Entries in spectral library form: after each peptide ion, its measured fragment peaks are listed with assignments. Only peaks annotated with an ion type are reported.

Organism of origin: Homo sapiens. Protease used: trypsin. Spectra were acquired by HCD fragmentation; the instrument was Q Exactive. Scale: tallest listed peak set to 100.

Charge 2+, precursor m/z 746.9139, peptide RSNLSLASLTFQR
120.08	27	F immonium
157.11	7	y1-18
175.12	27	y1
215.14	8	int LT
228.13	7	int NL
286.15	8	y2-17
737.91	26	precursor-18^2
738.40	100	precursor-17^2
742.42	8	b7
829.45	6	b8
942.53	8	b9
1022.56	12	y9
1043.58	10	b10
1190.65	9	b11
1318.71	12	b12
1336.72	14	y12
Conf.: 99%

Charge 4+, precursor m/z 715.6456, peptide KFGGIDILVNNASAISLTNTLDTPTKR
120.08	19	F immonium
173.13	14	int IS-28
175.12	23	y1
201.12	15	int IS
229.09	25	int NN
501.31	34	y4
573.81	21	y10^2
586.33	11	b11^2
602.36	63	y5
618.32	44	b6
621.84	20	b12^2
630.35	18	y11^2
665.36	12	b13^2
673.87	46	y12^2
717.39	46	y6
730.41	32	y13^2
731.41	100	b7
765.93	22	y14^2
809.44	60	y15^2
816.50	12	a8
830.47	31	y7
844.49	100	b8
844.96	15	y16^2
931.52	27	y8
943.56	41	b9
950.49	11	y18-17^2
959.00	16	y18^2
959.50	21	y18^2 M+1
1045.56	44	y9
1057.61	21	b10
1146.61	64	y10
1259.70	17	y11
1346.73	54	y12
1459.81	13	y13
Conf.: 99%

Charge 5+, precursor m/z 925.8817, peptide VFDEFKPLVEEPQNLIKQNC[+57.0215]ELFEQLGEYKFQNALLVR
102.06	14	E immonium
120.08	100	F immonium
175.12	21	y1
219.15	74	a2
226.12	24	int PQ
245.08	15	int DE
247.14	30	b2
276.17	17	int FK
277.12	14	int EF
292.17	12	int YK
340.16	18	int PQN
362.17	13	b3
387.27	14	y3
392.15	18	int FDE
405.18	11	int FEQ
453.25	16	int PQNL
491.21	13	b4
500.36	13	y4
544.83	13	y9^2
566.33	12	int PQNLI
568.30	12	int PLVEE
626.36	23	y10^2
638.28	13	b5
685.44	17	y6
719.40	72	y12^2
775.94	31	y13^2
813.49	17	y7
831.46	17	y14-17^2
839.97	17	y14^2
904.49	22	y15^2
960.56	33	y8
978.02	24	y16^2
1075.58	10	b9
1098.24	15	y27^3
1333.67	24	b11
Conf.: 99%